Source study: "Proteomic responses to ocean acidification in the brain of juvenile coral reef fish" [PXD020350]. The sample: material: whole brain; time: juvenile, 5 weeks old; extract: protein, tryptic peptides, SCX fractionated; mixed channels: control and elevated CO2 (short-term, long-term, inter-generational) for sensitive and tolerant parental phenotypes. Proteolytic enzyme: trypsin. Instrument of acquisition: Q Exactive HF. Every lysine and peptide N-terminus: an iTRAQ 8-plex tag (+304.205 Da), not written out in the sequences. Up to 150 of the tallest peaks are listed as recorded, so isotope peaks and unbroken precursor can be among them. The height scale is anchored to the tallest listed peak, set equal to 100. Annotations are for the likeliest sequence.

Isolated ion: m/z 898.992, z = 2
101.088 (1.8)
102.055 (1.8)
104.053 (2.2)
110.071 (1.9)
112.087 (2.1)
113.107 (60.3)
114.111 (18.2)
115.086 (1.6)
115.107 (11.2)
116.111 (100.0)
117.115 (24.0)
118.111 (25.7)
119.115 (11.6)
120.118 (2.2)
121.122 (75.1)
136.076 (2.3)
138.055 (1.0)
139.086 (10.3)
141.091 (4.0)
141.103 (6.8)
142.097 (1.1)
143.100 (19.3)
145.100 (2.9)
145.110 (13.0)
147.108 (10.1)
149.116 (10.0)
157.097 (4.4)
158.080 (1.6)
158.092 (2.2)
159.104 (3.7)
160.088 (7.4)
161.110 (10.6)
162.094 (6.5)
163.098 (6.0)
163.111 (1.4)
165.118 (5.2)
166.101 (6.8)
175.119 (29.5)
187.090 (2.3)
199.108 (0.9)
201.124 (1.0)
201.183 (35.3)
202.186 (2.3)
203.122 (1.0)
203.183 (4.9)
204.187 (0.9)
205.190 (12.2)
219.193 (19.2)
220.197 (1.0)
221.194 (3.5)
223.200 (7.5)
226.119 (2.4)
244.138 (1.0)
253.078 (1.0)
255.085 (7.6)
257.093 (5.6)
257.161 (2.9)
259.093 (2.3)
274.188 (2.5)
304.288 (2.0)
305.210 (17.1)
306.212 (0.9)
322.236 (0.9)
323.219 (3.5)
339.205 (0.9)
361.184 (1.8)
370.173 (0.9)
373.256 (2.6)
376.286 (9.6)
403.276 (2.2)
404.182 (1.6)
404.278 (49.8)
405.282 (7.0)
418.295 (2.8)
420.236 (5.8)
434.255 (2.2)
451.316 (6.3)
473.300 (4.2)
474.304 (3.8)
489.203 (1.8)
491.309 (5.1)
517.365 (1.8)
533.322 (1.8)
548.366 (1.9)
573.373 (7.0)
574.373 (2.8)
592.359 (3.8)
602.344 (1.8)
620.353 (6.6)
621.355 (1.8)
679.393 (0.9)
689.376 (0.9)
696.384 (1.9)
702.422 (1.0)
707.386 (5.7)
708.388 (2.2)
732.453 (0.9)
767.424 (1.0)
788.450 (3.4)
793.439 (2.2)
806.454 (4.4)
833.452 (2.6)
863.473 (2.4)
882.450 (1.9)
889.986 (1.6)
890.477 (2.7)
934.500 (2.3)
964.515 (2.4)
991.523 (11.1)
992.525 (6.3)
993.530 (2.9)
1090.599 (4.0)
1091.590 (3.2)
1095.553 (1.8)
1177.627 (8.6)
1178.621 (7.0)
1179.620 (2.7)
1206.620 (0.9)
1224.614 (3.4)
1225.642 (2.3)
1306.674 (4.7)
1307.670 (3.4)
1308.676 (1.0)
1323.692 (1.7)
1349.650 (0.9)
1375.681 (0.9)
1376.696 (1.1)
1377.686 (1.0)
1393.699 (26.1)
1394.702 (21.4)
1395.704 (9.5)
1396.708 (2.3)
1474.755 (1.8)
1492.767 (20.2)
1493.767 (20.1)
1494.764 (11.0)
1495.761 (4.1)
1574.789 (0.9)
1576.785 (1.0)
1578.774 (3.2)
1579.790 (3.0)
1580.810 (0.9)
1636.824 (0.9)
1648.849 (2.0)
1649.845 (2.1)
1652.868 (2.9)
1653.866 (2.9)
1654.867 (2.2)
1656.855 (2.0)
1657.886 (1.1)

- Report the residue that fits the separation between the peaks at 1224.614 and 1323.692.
  Observed 99.078, residue mass 99.068, matched to valine (V).

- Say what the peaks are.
  175.119,y1
274.188,y2
373.256,y3
573.373,y5
702.422,y6
833.452,y7
934.500,y8
991.523,y9
1090.599,y10
1177.627,y11
1306.674,y12
1393.699,y13
404.278,b1
491.309,b2
620.353,b3
707.386,b4
806.454,b5
863.473,b6
964.515,b7
1095.553,b8
1224.614,b9
1323.692,b10
158.092,y1-NH3
257.161,y2-NH3
1375.681,y13-H2O
1376.696,y13-NH3
473.300,b2-H2O
602.344,b3-H2O
689.376,b4-H2O
788.450,b5-H2O
1206.620,b9-H2O
376.286,a1
592.359,a3
679.393,a4
889.986,p-H2O++
890.477,p-NH3++
102.055,imm E
104.053,imm M
112.087,imm R-NH3
305.210,tag ion
113.107,tag reporter
114.111,tag reporter
115.107,tag reporter
116.111,tag reporter
117.115,tag reporter
118.111,tag reporter
119.115,tag reporter
120.118,tag reporter
121.122,tag reporter
306.212,tag ion 13C
405.282,b1 13C
574.373,y5 13C
621.355,b3 13C
708.388,b4 13C
992.525,y9 13C
993.530,y9 13C2
1178.621,y11 13C
1179.620,y11 13C2
1307.670,y12 13C
1308.676,y12 13C2
1394.702,y13 13C
1395.704,y13 13C2
1396.708,y13 13C3

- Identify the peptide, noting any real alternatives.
  - VSESVGTMEVTVVR: very strong, 99%